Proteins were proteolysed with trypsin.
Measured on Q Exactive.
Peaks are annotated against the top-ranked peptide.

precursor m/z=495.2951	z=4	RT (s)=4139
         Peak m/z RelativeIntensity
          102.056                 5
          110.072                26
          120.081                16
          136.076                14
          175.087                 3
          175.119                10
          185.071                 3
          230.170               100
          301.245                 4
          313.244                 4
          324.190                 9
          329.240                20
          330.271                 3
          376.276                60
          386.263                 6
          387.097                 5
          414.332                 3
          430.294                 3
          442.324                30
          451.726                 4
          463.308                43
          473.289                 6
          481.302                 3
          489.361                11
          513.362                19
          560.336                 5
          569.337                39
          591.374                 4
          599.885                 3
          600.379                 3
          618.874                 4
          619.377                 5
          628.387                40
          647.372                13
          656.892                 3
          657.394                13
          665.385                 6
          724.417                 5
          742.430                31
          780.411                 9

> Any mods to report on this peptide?
Yes, modified as follows: a TMT 6/10/11-plex tag on the N-terminus, a TMT 6/10/11-plex tag on K7, oxidation on W9 and a TMT 6/10/11-plex tag on K11.

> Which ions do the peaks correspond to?
y1 +K[+229.1629] at 376.276, y2 +S at 463.308, y3 +W[+15.9949] at 665.385, y4 +D at 780.411, y5++ +K[+229.1629] at 569.337, y6++ +V at 618.874, b1 +[+229.1629]-V at 329.240, b2 +I at 442.324, b3 +A at 513.362, b4 +D at 628.387, b5 +N at 742.430, b7++ +VK[+229.1629] at 599.885, b8++ +D at 657.394, y3-H2O at 647.372, y3-H2O++ at 324.190, y5-H2O++ at 560.336, b5-H2O at 724.417, b7-NH3++ at 591.374, a1 at 301.245, a2 at 414.332, whole tag at 230.170, y6++ M+1 at 619.377

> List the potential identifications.
[+229.1629]-VIADNVK[+229.1629]DW[+15.9949]SK[+229.1629], fairly confident

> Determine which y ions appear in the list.
y1, y2, y3, y4, y5 and y6.